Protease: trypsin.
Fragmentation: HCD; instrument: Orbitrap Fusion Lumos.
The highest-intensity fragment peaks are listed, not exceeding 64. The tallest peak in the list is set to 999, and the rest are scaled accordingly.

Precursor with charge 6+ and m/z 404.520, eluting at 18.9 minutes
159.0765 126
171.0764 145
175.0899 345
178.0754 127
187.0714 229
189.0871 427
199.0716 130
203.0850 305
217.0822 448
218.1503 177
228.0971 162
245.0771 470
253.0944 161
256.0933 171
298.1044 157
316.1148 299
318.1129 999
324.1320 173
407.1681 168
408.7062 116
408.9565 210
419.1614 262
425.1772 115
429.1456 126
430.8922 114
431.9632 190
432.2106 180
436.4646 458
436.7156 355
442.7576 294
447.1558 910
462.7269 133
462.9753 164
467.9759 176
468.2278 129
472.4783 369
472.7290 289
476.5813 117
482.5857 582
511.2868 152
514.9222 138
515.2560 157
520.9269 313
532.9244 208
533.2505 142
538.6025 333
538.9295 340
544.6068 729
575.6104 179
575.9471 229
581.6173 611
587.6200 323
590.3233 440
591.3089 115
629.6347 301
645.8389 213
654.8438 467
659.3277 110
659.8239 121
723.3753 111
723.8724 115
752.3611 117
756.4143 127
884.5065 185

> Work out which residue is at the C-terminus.
Lysine (K)

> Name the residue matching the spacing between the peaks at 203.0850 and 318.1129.
The spacing comes out at 115.0279. That corresponds to aspartate (D), residue mass 115.0269.

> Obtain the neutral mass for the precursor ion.
With 1.00728 as the proton mass, (m/z − 1.00728) × 6 = 2421.076 Da.

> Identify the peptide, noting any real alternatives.
MADEAGSEADHEGTHSTKRGHAK
Estimated probability: 99%

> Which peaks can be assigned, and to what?
159.0765 -> internal GT, 171.0764 -> internal ST-H2O, 175.0899 -> a2, 187.0714 -> internal AD, 189.0871 -> internal ST, 199.0716 -> internal SE-H2O, 203.0850 -> b2, 217.0822 -> internal SE, 218.1503 -> y2, 245.0771 -> internal DE, 253.0944 -> internal DH, 298.1044 -> internal ADE-H2O, 316.1148 -> internal ADE, 318.1129 -> b3, 324.1320 -> internal ADH, 419.1614 -> a4, 425.1772 -> internal HEGT, 429.1456 -> b4-H2O, 442.7576 -> y8^2+, 447.1558 -> b4, 482.5857 -> y13^3+, 511.2868 -> y9^2+, 520.9269 -> y14^3+, 544.6068 -> y15^3+, 587.6200 -> y16^3+, 590.3233 -> y11^2+, 645.8389 -> y12-H2O^2+, 654.8438 -> y12^2+, 723.3753 -> y13^2+, 723.8724 -> y13^2+ isotope, 884.5065 -> y8

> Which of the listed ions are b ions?
b2, b3 and b4.